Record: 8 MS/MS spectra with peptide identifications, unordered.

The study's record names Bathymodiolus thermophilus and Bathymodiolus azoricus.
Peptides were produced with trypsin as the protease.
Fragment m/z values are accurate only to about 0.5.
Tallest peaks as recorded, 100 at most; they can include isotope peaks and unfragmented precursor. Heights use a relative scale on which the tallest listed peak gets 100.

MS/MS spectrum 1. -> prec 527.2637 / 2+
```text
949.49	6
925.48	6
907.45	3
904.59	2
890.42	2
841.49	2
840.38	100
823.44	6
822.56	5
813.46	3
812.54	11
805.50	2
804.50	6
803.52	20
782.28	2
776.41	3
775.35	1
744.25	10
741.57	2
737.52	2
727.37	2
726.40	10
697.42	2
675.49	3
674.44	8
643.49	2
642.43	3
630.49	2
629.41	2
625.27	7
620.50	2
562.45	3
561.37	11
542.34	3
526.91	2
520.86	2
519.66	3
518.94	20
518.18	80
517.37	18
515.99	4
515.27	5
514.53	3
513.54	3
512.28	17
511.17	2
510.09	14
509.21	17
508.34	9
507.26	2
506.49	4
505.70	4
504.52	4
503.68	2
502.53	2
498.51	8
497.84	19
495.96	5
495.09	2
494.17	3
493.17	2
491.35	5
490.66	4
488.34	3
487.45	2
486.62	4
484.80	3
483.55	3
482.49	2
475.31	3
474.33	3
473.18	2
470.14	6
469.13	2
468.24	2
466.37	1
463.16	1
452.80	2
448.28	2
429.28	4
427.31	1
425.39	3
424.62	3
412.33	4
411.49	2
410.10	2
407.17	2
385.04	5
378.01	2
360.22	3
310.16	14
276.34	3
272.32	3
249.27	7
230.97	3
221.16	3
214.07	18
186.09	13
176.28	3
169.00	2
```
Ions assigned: y4+ at 512.28, y5+ at 625.27, y6+ at 726.40, y7+ at 840.38, b2+ at 214.07, b4+ at 429.28, b5+ at 542.34, b7+ at 744.25, b8+ at 907.45, y4-H2O+ at 494.17, b8-NH3+ at 890.42, a2+ at 186.09, y2+ or b3-H2O+ at 310.16, parent-H2O++ at 518.18, y7+ 13C at 841.49
Shortlist: {"NVNTLSDYK": "near certain, 99%"}
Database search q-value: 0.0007
Observed mass: 1052.513 Da

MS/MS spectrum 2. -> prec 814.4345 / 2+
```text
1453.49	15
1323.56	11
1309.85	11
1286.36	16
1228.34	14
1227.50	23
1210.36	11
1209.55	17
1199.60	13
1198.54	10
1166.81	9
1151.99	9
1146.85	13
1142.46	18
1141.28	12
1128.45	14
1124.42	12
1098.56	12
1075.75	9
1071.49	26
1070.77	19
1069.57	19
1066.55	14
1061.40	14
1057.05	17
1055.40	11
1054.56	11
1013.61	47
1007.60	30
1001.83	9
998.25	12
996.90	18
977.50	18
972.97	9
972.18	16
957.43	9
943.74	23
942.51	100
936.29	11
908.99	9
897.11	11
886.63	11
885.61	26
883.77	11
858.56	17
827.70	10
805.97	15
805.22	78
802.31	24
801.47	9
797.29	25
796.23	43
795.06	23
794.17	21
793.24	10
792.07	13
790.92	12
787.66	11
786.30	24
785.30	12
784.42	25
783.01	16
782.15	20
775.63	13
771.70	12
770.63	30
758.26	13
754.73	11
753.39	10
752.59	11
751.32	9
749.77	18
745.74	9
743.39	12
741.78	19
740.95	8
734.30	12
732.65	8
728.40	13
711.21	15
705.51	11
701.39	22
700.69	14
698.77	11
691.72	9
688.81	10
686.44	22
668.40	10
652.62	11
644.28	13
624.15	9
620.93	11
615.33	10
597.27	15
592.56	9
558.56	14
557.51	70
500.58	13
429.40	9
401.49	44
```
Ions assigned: y3+ at 401.49, y4+ at 500.58, y5+ at 557.51, y7+ at 770.63, y8+ at 885.61, y9+ at 942.51, y10+ at 1013.61, y12+ at 1199.60, b4+ at 429.40, b6+ at 615.33, b7+ at 686.44, b8+ at 743.39, b9+ at 858.56, b11+ at 1071.49, b12+ at 1128.45, y7-H2O+ at 752.59, b6-H2O+ at 597.27, b7-H2O+ at 668.40, b11-NH3+ at 1054.56, parent-H2O++ at 805.22, y5+ 13C at 558.56, y7+ 13C at 771.70, y8+ 13C at 886.63
Shortlist: {"LLDSGEAGDNVGVLLR": "near certain, 99%"}
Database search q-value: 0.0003
Observed mass: 1626.854 Da

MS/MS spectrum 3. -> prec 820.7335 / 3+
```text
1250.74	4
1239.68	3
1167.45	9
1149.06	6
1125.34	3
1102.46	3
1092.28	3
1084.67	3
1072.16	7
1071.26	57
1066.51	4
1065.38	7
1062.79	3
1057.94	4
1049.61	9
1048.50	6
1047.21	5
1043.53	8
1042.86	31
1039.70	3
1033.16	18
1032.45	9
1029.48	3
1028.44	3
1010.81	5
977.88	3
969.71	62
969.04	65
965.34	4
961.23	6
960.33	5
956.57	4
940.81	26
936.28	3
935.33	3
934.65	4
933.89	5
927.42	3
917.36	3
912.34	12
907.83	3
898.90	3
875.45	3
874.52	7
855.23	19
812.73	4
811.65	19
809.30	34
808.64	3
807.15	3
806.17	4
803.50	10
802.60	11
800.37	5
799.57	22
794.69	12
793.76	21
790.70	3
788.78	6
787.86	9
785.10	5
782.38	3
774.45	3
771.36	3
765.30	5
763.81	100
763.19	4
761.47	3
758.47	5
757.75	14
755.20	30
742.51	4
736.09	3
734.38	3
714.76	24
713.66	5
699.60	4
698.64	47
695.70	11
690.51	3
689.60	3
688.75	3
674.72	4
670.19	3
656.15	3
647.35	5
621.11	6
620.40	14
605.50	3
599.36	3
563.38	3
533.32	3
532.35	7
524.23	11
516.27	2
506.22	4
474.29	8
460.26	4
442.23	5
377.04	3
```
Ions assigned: y5+ at 532.35, y6+ at 647.35, y8+ at 874.52, y11+ at 1239.68, y13++ at 698.64, y14++ at 755.20, y15++ at 811.65, y16++ at 855.23, y17++ at 912.34, y18++ at 940.81, y19++ at 969.04, y20++ at 1042.86, y20+++ at 695.70, y21++ at 1071.26, y21+++ at 714.76, y22+++ at 763.81, b5+ at 524.23, b11+ at 1065.38, b16++ at 793.76, y15-H2O++ at 802.60, y11++ or b7-H2O+ at 620.40, y5+ 13C at 533.32, y8+ 13C at 875.45, b11+ 13C at 1066.51
Shortlist: {"GDFGM(+15.99)GGNSIIGVHDINLDGQSIK": "near certain, 99%"}
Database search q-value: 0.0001
Observed mass: 2459.179 Da

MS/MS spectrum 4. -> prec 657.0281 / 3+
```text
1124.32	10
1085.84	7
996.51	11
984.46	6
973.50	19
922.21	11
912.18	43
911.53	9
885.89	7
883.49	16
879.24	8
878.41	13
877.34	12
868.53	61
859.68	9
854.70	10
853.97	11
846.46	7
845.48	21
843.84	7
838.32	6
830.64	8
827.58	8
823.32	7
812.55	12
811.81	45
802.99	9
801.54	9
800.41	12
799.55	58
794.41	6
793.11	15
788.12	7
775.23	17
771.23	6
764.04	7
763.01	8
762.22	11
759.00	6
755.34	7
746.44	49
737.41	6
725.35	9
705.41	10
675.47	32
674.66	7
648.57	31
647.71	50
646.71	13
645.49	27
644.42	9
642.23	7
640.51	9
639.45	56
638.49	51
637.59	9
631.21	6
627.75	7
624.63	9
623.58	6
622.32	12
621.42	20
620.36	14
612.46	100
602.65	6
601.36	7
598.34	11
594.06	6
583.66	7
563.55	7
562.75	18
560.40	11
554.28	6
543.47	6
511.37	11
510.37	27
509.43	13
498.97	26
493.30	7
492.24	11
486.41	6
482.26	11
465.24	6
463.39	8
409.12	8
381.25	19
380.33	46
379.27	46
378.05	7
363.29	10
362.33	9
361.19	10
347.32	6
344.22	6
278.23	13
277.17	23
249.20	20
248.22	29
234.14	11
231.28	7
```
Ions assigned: y2+ at 234.14, y3+ at 347.32, y6+ at 560.40, y7+ at 675.47, y8+ at 746.44, y9+ at 845.48, y10+ at 973.50, y18++ at 885.89, b7+ at 642.23, b9+ at 883.49, b10+ at 996.51, b10++ at 498.97, b11++ at 562.75, b12++ at 612.46, b13++ at 647.71, b14++ at 705.41, b17++ at 811.81, b18++ at 868.53, b19++ at 912.18, y5-NH3+ at 486.41, b6-H2O+ at 510.37, b18-H2O++ at 859.68, b6-H2O+ 13C at 511.37, y9+ 13C at 846.46
Shortlist: {"VVANGSNQIIQVADGGVLSK": "very likely, 90%"}
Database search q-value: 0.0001
Observed mass: 1968.062 Da

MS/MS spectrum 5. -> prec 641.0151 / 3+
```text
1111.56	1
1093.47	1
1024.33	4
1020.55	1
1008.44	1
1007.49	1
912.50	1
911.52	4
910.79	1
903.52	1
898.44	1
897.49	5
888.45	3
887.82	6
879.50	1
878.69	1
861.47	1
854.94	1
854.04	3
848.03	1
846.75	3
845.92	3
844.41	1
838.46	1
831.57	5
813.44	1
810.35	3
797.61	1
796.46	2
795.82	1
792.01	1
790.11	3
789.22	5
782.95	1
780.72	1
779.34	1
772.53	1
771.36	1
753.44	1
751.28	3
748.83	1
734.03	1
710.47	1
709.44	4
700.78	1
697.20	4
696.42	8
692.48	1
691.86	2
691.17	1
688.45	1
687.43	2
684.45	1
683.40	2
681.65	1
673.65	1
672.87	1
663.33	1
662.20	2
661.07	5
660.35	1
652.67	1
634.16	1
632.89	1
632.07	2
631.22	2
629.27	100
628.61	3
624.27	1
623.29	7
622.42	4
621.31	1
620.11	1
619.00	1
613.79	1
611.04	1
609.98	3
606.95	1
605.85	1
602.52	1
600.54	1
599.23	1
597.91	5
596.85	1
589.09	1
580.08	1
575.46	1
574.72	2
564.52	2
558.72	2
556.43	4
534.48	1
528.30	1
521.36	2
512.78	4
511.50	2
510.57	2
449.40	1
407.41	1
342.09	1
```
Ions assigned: y4+ at 521.36, y5+ at 622.42, y6+ at 709.44, y7+ at 810.35, y8+ at 897.49, b7+ at 796.46, b8+ at 911.52, b9++ at 512.78, b10++ at 556.43, b15++ at 831.57, b11-H2O++ at 597.91, b13-H2O++ at 691.86, y6+ 13C at 710.47, b7+ 13C at 797.61, y8+ 13C at 898.44, b8+ 13C at 912.50
Shortlist: {"LNLNDLLDISTSTNFLK": "very likely, 90%"}
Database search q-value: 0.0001
Observed mass: 1920.023 Da

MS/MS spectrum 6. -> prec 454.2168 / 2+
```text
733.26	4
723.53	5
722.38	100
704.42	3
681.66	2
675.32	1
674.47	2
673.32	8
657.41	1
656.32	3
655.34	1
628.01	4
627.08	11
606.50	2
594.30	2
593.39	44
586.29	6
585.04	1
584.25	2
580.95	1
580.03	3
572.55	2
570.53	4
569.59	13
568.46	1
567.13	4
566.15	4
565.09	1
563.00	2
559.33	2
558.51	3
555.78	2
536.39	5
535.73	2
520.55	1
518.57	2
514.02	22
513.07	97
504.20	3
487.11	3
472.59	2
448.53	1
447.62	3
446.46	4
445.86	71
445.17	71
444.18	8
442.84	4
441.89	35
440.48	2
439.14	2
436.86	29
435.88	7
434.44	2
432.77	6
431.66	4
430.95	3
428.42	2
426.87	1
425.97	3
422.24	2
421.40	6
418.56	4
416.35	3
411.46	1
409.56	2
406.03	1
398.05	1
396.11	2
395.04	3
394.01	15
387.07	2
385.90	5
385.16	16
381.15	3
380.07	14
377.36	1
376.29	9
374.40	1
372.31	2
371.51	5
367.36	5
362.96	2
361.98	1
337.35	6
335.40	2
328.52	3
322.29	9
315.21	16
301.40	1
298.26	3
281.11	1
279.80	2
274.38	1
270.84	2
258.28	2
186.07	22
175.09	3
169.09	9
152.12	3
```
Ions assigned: y2+ at 322.29, y3+ at 421.40, y4+ at 536.39, y5+ at 593.39, y6+ at 722.38, b2+ at 186.07, b3+ at 315.21, b6+ at 586.29, y6-H2O+ at 704.42, b2-NH3+ at 169.09, b3-NH3+ at 298.26, parent-H2O++ at 445.17, y3+ 13C at 422.24, y5+ 13C at 594.30, y6+ 13C at 723.53
Shortlist: {"GQEGDVFR": "near certain, 99%"}
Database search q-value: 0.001
Observed mass: 906.419 Da

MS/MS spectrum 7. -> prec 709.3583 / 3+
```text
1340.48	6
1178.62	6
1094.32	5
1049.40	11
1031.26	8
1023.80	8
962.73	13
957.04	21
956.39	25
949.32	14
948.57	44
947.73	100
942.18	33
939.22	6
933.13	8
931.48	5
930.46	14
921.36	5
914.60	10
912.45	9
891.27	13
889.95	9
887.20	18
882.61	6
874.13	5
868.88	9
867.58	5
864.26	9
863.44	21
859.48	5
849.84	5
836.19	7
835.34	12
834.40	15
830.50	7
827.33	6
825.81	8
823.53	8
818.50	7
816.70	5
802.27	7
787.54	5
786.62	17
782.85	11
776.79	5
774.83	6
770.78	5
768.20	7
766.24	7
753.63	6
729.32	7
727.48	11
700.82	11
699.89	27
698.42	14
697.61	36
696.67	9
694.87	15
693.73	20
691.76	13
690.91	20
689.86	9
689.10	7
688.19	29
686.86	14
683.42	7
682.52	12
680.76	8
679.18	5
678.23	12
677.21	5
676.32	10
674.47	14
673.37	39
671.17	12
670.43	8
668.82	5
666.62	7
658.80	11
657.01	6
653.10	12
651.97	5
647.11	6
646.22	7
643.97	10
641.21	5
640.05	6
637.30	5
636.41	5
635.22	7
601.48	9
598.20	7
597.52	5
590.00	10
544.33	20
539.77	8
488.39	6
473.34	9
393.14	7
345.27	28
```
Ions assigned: y3+ at 345.27, y4+ at 473.34, y5+ at 544.33, y6+ at 673.37, y7+ at 786.62, y8+ at 914.60, y10+ at 1178.62, y10++ at 590.00, y14++ at 834.40, y16++ at 956.39, b9+ at 1049.40, b11++ at 671.17, b12++ at 727.48, b16++ at 942.18, y15-H2O++ at 889.95, y16-H2O++ at 947.73, b8-H2O+ at 930.46, y6+ 13C at 674.47, y7+ 13C at 787.54
Shortlist: {"TLDETQFITYQIEAQTPK": "near certain, 99%"}
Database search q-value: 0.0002
Observed mass: 2125.053 Da

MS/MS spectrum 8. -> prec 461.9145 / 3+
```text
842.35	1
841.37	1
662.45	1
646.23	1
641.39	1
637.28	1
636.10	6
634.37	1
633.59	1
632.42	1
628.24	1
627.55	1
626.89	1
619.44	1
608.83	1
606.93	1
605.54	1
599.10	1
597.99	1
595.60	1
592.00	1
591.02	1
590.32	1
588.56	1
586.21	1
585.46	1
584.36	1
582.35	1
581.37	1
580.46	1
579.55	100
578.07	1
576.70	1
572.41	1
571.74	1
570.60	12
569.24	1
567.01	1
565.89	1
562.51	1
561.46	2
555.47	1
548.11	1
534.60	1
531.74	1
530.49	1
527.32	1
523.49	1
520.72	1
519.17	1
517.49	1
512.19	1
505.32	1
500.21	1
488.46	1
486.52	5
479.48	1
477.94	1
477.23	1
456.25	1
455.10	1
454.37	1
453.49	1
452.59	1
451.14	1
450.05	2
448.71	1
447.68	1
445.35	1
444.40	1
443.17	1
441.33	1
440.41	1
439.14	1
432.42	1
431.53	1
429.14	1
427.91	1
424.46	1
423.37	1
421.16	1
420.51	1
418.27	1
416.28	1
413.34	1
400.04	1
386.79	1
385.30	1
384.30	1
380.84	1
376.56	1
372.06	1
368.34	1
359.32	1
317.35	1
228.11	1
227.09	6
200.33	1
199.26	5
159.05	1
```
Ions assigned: y9++ at 486.52, y10++ at 579.55, y11++ at 636.10, b2+ at 227.09, y10-H2O++ at 570.60, a2+ at 199.26
Shortlist: {"LLWSDHTVDGLK": "very likely, 90%"}
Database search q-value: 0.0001
Observed mass: 1382.722 Da